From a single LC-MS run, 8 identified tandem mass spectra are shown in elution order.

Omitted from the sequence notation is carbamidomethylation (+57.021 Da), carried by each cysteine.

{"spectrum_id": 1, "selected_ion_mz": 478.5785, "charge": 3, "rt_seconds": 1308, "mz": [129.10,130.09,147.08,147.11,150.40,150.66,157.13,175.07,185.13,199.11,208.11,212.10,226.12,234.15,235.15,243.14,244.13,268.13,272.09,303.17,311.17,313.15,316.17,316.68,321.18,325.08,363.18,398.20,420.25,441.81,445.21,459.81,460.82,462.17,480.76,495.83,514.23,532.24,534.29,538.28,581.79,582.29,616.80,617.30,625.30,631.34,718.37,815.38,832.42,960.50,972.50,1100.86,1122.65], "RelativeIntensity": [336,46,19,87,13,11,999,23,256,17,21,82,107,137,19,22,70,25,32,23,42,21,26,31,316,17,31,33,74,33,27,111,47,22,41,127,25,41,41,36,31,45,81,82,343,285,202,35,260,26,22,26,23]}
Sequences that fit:
* ALSSDKNSPNVSSK (high, 99%)
Precursor mass error: -1.5 ppm; Source protein: MTOR-associated protein MEAK7 (MEAK7, Q6P9B6); Protein positions: 30-43
Ion assignments: 157.13 = a2, 625.30 = y12(2+), 129.10 = y1-H2O, 321.18 = y3, 631.34 = y6, 832.42 = y8, 185.13 = b2, 718.37 = y7, 234.15 = y2, 147.11 = y1, 617.30 = y12-NH3(2+) 13C, 212.10 = PN internal, 616.80 = y12-NH3(2+), 420.25 = y4, 244.13 = DK internal, 130.09 = y1-NH3, 311.17 = PNV internal, 534.29 = y5, 480.76 = y9(2+), 538.28 = y10(2+), 815.38 = y8-NH3, 398.20 = SPNV internal, 581.79 = y11(2+), 445.21 = SDKN internal, 960.50 = y9, 316.17 = y6(2+), 303.17 = y3-H2O, 175.07 = SS internal, 243.14 = KN internal, 147.08 = SS-CO internal

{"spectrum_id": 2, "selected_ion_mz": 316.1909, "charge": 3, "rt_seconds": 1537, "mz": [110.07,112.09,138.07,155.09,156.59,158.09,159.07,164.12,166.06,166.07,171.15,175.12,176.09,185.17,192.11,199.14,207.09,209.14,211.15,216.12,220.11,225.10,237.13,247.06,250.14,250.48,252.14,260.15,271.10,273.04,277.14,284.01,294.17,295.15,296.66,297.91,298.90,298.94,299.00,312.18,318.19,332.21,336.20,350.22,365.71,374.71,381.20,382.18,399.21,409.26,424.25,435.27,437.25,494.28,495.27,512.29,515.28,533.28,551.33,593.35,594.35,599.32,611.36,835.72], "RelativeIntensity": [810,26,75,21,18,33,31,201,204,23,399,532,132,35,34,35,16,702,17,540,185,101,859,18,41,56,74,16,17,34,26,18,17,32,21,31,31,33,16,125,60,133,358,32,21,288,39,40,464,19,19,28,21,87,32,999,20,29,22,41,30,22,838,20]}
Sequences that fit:
* VVHVLSHR (high, 99%)
Precursor mass error: +0.0 ppm; Source protein: MTOR-associated protein MEAK7 (MEAK7, Q6P9B6); Protein positions: 137-144
Ion assignments: 512.29 = y4, 237.13 = VH internal, 611.36 = y5, 110.07 = imm. H, 209.14 = VH-CO internal, 175.12 = y1, 399.21 = y3, 171.15 = a2, 336.20 = b3, 374.71 = y6(2+), 312.18 = y2, 225.10 = SH internal, 494.28 = y4-H2O, 318.19 = b3-H2O, 593.35 = y5-H2O, 250.14 = y6(3+), 382.18 = y3-NH3, 381.20 = y3-H2O, 199.14 = b2, 158.09 = y1-NH3, 495.27 = y4-NH3, 350.22 = HVL internal, 295.15 = y2-NH3, 435.27 = b4, 112.09 = imm. R-NH3, 437.25 = HVLS internal, 365.71 = y6-H2O(2+), 424.25 = y7(2+), 156.59 = y2(2+), 294.17 = y2-H2O, 207.09 = SH-H2O internal

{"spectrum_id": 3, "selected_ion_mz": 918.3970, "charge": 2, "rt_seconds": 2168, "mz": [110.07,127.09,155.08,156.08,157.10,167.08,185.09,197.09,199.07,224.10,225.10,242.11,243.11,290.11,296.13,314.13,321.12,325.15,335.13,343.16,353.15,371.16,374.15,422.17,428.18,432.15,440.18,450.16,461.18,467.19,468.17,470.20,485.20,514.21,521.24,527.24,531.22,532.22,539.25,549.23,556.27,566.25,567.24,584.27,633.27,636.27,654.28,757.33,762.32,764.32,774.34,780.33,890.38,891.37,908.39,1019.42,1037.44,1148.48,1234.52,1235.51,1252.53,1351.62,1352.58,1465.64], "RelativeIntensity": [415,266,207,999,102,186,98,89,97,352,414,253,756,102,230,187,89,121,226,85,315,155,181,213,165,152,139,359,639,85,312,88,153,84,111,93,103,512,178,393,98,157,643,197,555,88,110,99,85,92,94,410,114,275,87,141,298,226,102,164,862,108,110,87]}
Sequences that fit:
* GPSENVSQEQFTASMSH (high, 99%)
Precursor mass error: +0.1 ppm; Source protein: MTOR-associated protein MEAK7 (MEAK7, Q6P9B6); Protein positions: 81-97
Ion assignments: 156.08 = y1, 1252.53 = y11, 243.11 = y2, 567.24 = b6-NH3, 461.18 = y4, 633.27 = y6, 532.22 = y5, 110.07 = imm. H, 225.10 = y2-H2O, 780.33 = y7, 224.10 = b3-H2O, 353.15 = b4-H2O, 468.17 = b5-NH3, 1037.44 = y9, 891.37 = y8-NH3, 127.09 = a2, 242.11 = b3, 296.13 = PSE-H2O internal, 155.08 = b2, 584.27 = b6, 314.13 = PSE internal, 167.08 = PS-H2O internal, 374.15 = y3, 428.18 = PSEN internal, 1235.51 = y11-NH3, 566.25 = b6-H2O, 371.16 = b4, 485.20 = b5, 1019.42 = y9-H2O, 890.38 = y8-H2O, 654.28 = b7-NH3, 1234.52 = y11-H2O, 157.10 = PS-CO internal, 185.09 = PS internal, 556.27 = a6, 527.24 = PSENV internal, 908.39 = y8, 1465.64 = y13, 343.16 = a4, 762.32 = y7-H2O, 467.19 = b5-H2O, 514.21 = y5-H2O

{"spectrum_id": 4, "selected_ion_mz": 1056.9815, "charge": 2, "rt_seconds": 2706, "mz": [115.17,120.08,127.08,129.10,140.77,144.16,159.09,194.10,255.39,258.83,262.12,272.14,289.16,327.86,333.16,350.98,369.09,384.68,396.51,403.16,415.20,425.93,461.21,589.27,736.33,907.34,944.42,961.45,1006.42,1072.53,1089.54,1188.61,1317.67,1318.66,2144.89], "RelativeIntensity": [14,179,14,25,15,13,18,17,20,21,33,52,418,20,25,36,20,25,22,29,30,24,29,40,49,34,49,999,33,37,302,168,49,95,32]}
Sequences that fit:
* GFASCSWEVKPQFQGDNR (fairly high, 90%)
Precursor mass error: +0.1 ppm; Source protein: MTOR-associated protein MEAK7 (MEAK7, Q6P9B6); Protein positions: 306-323
Ion assignments: 961.45 = y8, 289.16 = y2, 1089.54 = y9, 120.08 = imm. F, 1188.61 = y10, 272.14 = y2-NH3, 944.42 = y8-NH3, 1317.67 = y11, 736.33 = y6, 589.27 = y5, 907.34 = b8-H2O, 1006.42 = b9-H2O, 415.20 = WEV internal, 461.21 = y4, 403.16 = SWE internal, 333.16 = FQG internal, 159.09 = imm. W

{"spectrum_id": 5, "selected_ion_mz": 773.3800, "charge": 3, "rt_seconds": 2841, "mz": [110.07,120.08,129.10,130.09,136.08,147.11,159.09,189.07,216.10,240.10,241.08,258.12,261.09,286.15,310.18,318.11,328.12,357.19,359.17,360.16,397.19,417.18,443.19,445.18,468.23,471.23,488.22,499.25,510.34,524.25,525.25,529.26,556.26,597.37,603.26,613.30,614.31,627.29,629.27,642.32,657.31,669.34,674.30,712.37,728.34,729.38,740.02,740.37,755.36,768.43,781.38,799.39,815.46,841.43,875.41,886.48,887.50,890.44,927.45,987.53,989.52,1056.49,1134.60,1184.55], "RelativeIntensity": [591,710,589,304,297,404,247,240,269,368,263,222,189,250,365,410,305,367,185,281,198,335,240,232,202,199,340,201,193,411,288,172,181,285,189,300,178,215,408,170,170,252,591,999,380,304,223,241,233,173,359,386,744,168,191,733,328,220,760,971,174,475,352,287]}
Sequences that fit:
* KGPSENVSQEQFTASMSHLLK (fairly high, 90%)
Precursor mass error: -8.2 ppm; Source protein: MTOR-associated protein MEAK7 (MEAK7, Q6P9B6); Protein positions: 80-100
Ion assignments: 712.37 = b7, 987.53 = y9, 927.45 = b9, 815.46 = y7, 886.48 = y8, 120.08 = imm. F, 110.07 = imm. H, 129.10 = y1-H2O, 1056.49 = b10, 147.11 = y1, 799.39 = b8, 781.38 = b8-H2O, 1134.60 = y10, 130.09 = y1-NH3, 613.30 = b6, 1184.55 = b11, 597.37 = y5, 216.10 = SQ internal, 499.25 = b5, 510.34 = y4, 657.31 = b12-H2O(2+)

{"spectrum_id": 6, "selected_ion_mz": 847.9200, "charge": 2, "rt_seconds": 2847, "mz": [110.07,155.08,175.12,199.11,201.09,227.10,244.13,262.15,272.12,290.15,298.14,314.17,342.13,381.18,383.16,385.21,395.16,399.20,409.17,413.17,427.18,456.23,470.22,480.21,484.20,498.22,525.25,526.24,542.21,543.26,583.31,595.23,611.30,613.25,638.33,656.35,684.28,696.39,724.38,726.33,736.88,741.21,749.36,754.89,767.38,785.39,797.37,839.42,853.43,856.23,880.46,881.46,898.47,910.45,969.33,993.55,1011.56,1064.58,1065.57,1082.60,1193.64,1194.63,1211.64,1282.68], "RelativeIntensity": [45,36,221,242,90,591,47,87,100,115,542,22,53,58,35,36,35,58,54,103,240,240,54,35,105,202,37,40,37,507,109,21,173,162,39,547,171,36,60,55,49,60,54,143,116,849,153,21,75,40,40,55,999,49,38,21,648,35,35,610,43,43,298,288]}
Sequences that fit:
* ADPEAQ[Deamidated]ALLEISGHSR (high, 99%)
Precursor mass error: -1.0 ppm; Source protein: MTOR-associated protein MEAK7 (MEAK7, Q6P9B6); Protein positions: 429-444
Ion assignments: 898.47 = y8, 785.39 = y7, 1011.56 = y9, 1082.60 = y10, 227.10 = PE internal, 656.35 = y6, 298.14 = PEA internal, 543.26 = y5, 1211.64 = y11, 1282.68 = y12, 199.11 = PE-CO internal, 427.18 = PEAQ[Deamidated] internal, 456.23 = y4, 175.12 = y1, 498.22 = PEAQ[Deamidated]A internal, 611.30 = PEAQ[Deamidated]AL internal, 684.28 = b7, 613.25 = b6, 797.37 = b8, 754.89 = y14(2+), 767.38 = y7-H2O, 484.20 = b5, 413.17 = b4, 272.12 = AQ[Deamidated]A internal, 201.09 = EA internal, 262.15 = y2, 342.13 = DPE internal, 910.45 = b9, 110.07 = imm. H, 526.24 = y5-NH3, 880.46 = y8-H2O, 638.33 = y6-H2O, 525.25 = y5-H2O, 385.21 = AQ[Deamidated]AL internal, 395.16 = b4-H2O, 1064.58 = y10-H2O, 1065.57 = y10-NH3, 314.17 = Q[Deamidated]AL internal, 993.55 = y9-H2O, 839.42 = precursor-NH3(2+), 595.23 = b6-H2O

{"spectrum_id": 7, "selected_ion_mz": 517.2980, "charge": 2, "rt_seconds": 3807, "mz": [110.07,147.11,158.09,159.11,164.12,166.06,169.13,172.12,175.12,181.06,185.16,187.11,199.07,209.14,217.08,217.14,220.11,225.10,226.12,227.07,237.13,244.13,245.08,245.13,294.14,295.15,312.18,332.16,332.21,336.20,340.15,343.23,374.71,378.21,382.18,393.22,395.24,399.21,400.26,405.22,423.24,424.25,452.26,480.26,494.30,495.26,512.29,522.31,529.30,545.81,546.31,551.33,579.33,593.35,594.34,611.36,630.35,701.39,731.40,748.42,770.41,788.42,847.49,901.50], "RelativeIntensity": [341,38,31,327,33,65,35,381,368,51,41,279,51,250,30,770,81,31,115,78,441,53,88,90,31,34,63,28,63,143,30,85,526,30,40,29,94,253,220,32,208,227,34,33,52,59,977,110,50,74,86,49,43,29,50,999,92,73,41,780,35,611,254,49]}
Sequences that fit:
* SVVHVLSHR (high, 99%)
Precursor mass error: -1.4 ppm; Source protein: MTOR-associated protein MEAK7 (MEAK7, Q6P9B6); Protein positions: 136-144
Ion assignments: 611.36 = y5, 512.29 = y4, 748.42 = y6, 374.71 = y6(2+), 237.13 = VH internal, 175.12 = y1, 110.07 = imm. H, 159.11 = a2, 187.11 = b2, 847.49 = y7, 399.21 = y3, 209.14 = VH-CO internal, 424.25 = y7(2+), 423.24 = b4, 336.20 = VVH internal, 522.31 = b5, 395.24 = a4, 495.26 = y4-NH3, 594.34 = y5-NH3, 731.40 = y6-NH3, 382.18 = y3-NH3, 295.15 = y2-NH3, 405.22 = b4-H2O, 225.10 = SH internal, 158.09 = y1-NH3, 593.35 = y5-H2O

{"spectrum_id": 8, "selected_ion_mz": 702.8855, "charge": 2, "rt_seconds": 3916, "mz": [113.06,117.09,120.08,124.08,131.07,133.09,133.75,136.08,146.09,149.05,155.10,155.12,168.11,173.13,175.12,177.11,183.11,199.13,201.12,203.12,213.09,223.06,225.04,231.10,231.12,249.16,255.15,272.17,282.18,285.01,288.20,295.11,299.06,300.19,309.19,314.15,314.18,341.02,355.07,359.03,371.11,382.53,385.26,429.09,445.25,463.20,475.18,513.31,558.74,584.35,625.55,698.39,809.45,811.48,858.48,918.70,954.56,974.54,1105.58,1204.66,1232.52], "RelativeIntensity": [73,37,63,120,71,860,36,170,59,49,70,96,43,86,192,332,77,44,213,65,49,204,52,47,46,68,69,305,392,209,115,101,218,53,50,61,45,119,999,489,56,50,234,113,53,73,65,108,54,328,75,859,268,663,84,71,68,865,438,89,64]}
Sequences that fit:
* LSVMYINAQLPR (high, 99%)
Precursor mass error: -2.2 ppm; Source protein: MTOR-associated protein MEAK7 (MEAK7, Q6P9B6); Protein positions: 249-260
Ion assignments: 974.54 = y8, 698.39 = y6, 811.48 = y7, 1105.58 = y9, 282.18 = b3-H2O, 584.35 = y5, 272.17 = y2, 385.26 = y3, 201.12 = b2, 175.12 = y1, 136.08 = imm. Y, 513.31 = y4, 295.11 = MY internal, 1204.66 = y10, 173.13 = a2, 183.11 = b2-H2O, 255.15 = y2-NH3, 314.15 = NAQ internal, 300.19 = b3

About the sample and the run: The sample derives from Homo sapiens. Fragmentation = HCD.